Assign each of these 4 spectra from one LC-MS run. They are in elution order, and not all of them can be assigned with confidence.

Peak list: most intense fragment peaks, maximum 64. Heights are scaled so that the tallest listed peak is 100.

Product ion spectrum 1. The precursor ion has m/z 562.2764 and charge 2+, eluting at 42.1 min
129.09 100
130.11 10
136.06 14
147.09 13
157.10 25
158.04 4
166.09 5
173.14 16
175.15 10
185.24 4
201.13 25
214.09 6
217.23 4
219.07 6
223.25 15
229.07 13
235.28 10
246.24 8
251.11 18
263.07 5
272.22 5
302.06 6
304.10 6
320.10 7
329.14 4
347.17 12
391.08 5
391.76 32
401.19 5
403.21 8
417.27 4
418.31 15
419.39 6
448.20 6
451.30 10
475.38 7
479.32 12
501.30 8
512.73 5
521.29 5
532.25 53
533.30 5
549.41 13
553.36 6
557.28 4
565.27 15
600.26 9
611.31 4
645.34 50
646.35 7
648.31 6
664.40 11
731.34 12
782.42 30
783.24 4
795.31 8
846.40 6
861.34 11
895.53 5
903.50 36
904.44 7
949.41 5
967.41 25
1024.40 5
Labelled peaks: a2 129.09; y1 147.09; b2 157.10; b3 214.09; y2-NH3 229.07; y2 246.24; b4 329.14; y3 347.17; y4-NH3 401.19; y4 418.31; y4 isotope 419.39; p-H2O++ 553.36; y5 565.27; y6 664.40; y7 795.31; y9 967.41
Proposed sequence: GVGDMVM[Oxidation]ATVK
Confidence in the match: toss-up, 55%
Next best: GVGDM[Oxidation]VMATVK, toss-up, 45%
Positional isomers that this scan does not fully resolve.
Source protein: Large ribosomal subunit protein uL14 (RPL23, P62829)

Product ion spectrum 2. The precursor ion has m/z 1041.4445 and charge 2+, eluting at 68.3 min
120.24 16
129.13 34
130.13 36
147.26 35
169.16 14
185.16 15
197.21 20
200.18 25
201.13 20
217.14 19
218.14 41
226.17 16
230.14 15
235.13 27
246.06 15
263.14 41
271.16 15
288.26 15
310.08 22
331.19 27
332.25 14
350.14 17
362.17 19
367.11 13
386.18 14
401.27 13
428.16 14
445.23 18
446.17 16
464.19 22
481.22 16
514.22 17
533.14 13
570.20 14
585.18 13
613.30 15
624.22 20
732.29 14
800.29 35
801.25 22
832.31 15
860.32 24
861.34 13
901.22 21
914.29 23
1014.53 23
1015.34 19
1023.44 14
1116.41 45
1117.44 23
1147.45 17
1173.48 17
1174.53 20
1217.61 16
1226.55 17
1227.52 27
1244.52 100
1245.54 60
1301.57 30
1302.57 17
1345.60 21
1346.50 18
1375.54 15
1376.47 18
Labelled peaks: y1-H2O 129.13; y1 147.26; y2-H2O 200.18; y2 218.14; a2 235.13; b2 263.14; y3 331.19; b3 350.14; y4 445.23; b4 464.19; b5 624.22; y7 860.32; y7 isotope 861.34; y10 1147.45; y11-H2O 1226.55; y11-NH3 1227.52; y11 1244.52; y11 isotope 1245.54; y12 1345.60; y12 isotope 1346.50
Proposed sequence: FDSNC[Carbamidomethyl]ITPGTEFMDNLAK with a sodium ion in place of a proton (+21.982 Da) (unlocalised)
Confidence in the match: very likely, 90%
Source protein: 5'-3' exoribonuclease 2 (XRN2, Q9H0D6)

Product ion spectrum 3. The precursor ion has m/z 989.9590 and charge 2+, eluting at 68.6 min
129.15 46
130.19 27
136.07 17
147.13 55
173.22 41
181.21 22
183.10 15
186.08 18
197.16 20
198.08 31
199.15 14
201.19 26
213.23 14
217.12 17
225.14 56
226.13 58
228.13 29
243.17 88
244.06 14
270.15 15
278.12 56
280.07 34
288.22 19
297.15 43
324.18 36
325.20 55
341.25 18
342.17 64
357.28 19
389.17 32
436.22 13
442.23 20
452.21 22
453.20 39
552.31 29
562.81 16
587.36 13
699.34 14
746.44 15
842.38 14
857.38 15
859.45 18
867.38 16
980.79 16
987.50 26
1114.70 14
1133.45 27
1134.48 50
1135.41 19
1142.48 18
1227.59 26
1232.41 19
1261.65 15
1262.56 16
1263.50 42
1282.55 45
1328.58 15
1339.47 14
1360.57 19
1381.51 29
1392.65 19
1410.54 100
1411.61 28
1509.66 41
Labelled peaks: y1-H2O 129.15; y1 147.13; b2-H2O 225.14; b2-NH3 226.13; b2 243.17; y2 278.12; b3-H2O 324.18; b3-NH3 325.20; b3 342.17; y3-H2O 389.17; a4 442.23; b4-H2O 452.21; b4-NH3 453.20; b5-NH3 552.31; b6-NH3 699.34; y12-H2O++ 746.44; b7 867.38; p-H2O++ 980.79; b9 1142.48; a10 1227.59; y10 1263.50; y11-H2O 1392.65; y11 1410.54; y11 isotope 1411.61; y12 1509.66
Proposed sequence: QNVQVFEFQLTSEEMK with a sodium ion in place of a proton (+21.982 Da) (unlocalised)
Confidence in the match: very likely, 90%

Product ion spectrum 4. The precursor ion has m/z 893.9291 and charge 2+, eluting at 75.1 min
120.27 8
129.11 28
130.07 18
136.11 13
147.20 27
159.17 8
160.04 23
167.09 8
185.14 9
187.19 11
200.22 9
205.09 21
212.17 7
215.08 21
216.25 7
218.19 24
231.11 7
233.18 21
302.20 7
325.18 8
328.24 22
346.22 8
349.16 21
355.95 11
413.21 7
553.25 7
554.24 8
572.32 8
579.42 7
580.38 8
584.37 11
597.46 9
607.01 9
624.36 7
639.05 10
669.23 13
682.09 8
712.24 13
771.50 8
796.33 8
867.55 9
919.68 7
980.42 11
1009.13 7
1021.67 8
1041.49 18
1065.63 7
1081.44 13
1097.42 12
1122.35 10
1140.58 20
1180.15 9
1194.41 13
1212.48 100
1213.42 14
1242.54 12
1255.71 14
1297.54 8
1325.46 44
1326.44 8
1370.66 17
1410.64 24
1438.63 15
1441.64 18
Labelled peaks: y1-H2O 129.11; y1 147.20; a2 205.09; b2-H2O 215.08; y2 218.19; b2 233.18; b3-H2O 328.24; b3 346.22; y3 349.16; y9 1041.49; y10 1140.58; b11-H2O 1194.41; b11 1212.48; b11 isotope 1213.42; y11 1255.71; a12 1297.54; b12 1325.46; b12 isotope 1326.44; y12 1370.66; a13 1410.64; b13 1438.63; y13 1441.64
Proposed sequence: MTLADDVTLDDLIMAK + a sodium ion in place of a proton (+21.982 Da) (site open)
Confidence in the match: very likely, 90%
Source protein: 26S proteasome regulatory subunit 4 (PSMC1, P62191)

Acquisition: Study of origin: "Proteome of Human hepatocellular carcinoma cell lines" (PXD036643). The specimen is from Homo sapiens. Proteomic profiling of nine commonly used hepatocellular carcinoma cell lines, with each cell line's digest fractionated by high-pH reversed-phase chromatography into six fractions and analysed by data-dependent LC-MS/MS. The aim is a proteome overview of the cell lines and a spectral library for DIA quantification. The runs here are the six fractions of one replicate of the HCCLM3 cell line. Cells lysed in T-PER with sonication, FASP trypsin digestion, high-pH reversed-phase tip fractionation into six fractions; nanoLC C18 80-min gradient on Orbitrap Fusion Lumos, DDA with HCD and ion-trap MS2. The proteins were cleaved with trypsin. Fragmentation technique: HCD. The fragment scans are low resolution (about ±0.5 m/z).